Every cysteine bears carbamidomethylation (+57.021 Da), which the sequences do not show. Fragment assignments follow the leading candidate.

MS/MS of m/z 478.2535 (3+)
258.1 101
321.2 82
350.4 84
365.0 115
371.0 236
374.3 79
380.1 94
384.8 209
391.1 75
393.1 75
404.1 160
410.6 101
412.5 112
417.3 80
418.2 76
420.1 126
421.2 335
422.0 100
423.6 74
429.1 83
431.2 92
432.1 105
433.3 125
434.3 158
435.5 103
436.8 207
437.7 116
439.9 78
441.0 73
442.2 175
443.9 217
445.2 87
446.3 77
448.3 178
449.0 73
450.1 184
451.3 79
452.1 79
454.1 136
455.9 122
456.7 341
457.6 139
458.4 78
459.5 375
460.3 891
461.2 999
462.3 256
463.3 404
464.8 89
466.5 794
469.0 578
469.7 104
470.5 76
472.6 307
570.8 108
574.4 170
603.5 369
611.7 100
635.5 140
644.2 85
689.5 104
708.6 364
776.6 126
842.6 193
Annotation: y3 = 404.1, y5 = 574.4, y8(2+) = 454.1, y11(2+) = 603.5, b4 = 469.0, y2-H2O = 258.1, b8-H2O(2+) = 421.2, p-H2O(3+) = 472.6
Possible sequences:
  QVLKGMSDVAQEK, probability 0.98
Mods: none | Calculated mass: 1431.7392 Da | Error: -0.3 ppm | Share of listed intensity explained: 18% | Cleavages seen: 5 of 12 | From protein: Protein flightless-1 homolog (Flii, Q9JJ28) | Location: 444-456 | Taxon: Mus musculus | Precursor neutral mass: 1431.739 Da

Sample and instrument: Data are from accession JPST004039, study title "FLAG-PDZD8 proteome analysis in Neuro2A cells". The sample is from Mus musculus. Anti-FLAG immunoprecipitation from whole-cell extracts, SDS-PAGE with silver staining, shotgun LC-MS/MS on an LTQ Orbitrap. Experimental condition: strain: Neuro2A; material: cells; extract: anti-FLAG immunoprecipitate. enzyme=trypsin. The instrument used was LTQ Orbitrap. Fragment m/z values are accurate only to about 0.5.